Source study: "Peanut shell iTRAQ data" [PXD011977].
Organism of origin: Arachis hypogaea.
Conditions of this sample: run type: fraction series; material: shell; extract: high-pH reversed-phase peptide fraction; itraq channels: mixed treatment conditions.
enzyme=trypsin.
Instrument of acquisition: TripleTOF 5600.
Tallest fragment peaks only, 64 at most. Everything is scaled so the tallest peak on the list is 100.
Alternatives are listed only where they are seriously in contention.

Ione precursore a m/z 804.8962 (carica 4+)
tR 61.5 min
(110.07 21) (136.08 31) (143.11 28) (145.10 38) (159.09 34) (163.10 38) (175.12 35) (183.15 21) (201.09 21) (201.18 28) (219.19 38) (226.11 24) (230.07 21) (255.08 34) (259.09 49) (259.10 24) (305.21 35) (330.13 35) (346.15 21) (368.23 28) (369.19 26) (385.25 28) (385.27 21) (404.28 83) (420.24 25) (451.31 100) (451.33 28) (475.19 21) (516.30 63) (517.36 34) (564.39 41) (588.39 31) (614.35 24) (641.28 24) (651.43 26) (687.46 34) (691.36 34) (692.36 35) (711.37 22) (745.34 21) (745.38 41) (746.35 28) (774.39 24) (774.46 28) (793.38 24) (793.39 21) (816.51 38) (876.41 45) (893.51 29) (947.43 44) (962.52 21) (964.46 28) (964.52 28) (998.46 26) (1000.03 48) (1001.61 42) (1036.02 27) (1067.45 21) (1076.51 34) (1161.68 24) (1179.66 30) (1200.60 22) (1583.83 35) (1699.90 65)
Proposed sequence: [iTRAQ8plex]-VLEQLNVFAHEDIDAAAEAMNDMPIR
Match confidence: 99%
Alternative assignments: none in contention
Mods: an iTRAQ 8-plex tag on the N-terminus
Theoretical neutral mass: 3215.5898 Da
Precursor error: -10.6 ppm
Explained intensity: 33%
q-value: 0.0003
Neutral mass: 3215.556 Da
Peak identities:
404.28	b1
1699.90	b12
516.30	y4
1000.03	b15++
876.41	y7
947.43	y8
1001.61	b6
745.38	y6
175.12	y1
305.21	tag ion
517.36	b2
1076.51	y9
385.25	y3
964.52	b14++
368.23	y3-NH3
774.46	b4